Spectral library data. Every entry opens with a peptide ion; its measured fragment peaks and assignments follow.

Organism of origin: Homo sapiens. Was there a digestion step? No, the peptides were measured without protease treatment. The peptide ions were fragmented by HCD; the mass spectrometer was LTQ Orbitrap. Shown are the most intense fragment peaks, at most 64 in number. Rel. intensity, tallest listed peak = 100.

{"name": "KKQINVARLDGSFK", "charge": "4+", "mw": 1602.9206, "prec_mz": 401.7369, "peaks": [[110.0710,7],[120.0803,100,"Imm-F"],[123.1164,12],[129.1018,86,"b2++"],[130.0858,34,"y1-NH3"],[147.1122,37,"y1"],[149.0442,8],[156.0762,6],[166.0856,8],[167.0548,9],[186.1118,7],[186.1229,10],[197.1275,8],[201.1227,10],[202.1066,63],[218.6488,12],[221.0832,21],[225.0419,30],[227.1618,57],[235.6748,12],[239.0937,39],[240.1331,6],[240.1692,15,"b2-NH3"],[267.1567,6],[275.6696,11],[285.1547,6,"NVA internal"],[294.1799,16,"y2"],[295.1017,68],[299.0601,19],[313.1123,11],[325.2034,7],[342.2492,9],[368.2271,20,"b3-NH3"],[383.8109,21],[385.2536,9,"b3"],[397.4752,6,"precursor-NH3++++"],[418.9933,72],[438.2332,22,"y4"],[447.2436,69,"y8++"],[453.3163,12],[456.2547,9,"ARLD internal"],[465.2449,8],[482.2698,7],[486.6040,6],[488.2811,7],[492.9629,7],[496.7779,62,"y9++"],[498.3372,6,"b4"],[501.7703,13],[545.2866,9,"y10-NH3++"],[553.7990,32,"y10++"],[555.3230,8],[559.2829,18],[595.3530,8,"b5-NH3"],[600.3069,12],[610.3411,6,"y11++"],[655.8781,8,"b12++"],[666.3453,7,"y6"],[699.3755,11],[719.3806,13],[747.3730,10],[813.4194,7],[818.4491,10],[846.4415,8]]}
Certainty: high, 99%

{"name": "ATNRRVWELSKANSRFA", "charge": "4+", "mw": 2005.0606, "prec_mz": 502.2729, "peaks": [[110.0710,2],[120.0803,5,"Imm-F"],[129.1018,12],[132.1014,2],[136.0753,3],[149.0442,18],[167.0547,19],[173.0912,1,"b2"],[221.0833,5],[226.1175,1],[239.0936,9],[281.0496,19],[299.0601,100],[326.9635,1],[341.0155,3],[344.9747,13],[359.0267,21],[393.2232,1,"y3"],[415.0348,62],[433.0455,2],[441.0500,2],[456.0717,2],[465.5914,5],[471.5945,5,"b12+++"],[480.2543,7,"y4"],[484.5110,7,"y16++++"],[484.7624,4,"y16++++ iso1"],[491.5119,1],[491.7651,1],[492.7462,2],[493.2735,1],[497.7690,2,"precursor-H2O++++"],[498.0162,6,"precursor-NH3++++"],[498.2660,4,"precursor-NH3++++ iso1"],[498.7609,1],[507.2652,6,"b8++"],[549.8121,1],[563.8068,3,"b9++"],[577.2713,1,"y5-NH3"],[585.3225,1],[593.3260,4],[594.2961,12,"y5"],[598.3203,3,"b10-H2O++"],[606.8342,1],[607.3237,8,"b10++"],[612.3332,2],[615.8365,5],[640.0038,2],[653.3718,1],[665.3342,10,"y6"],[671.3720,8,"b11++"]]}
Certainty: high, 99%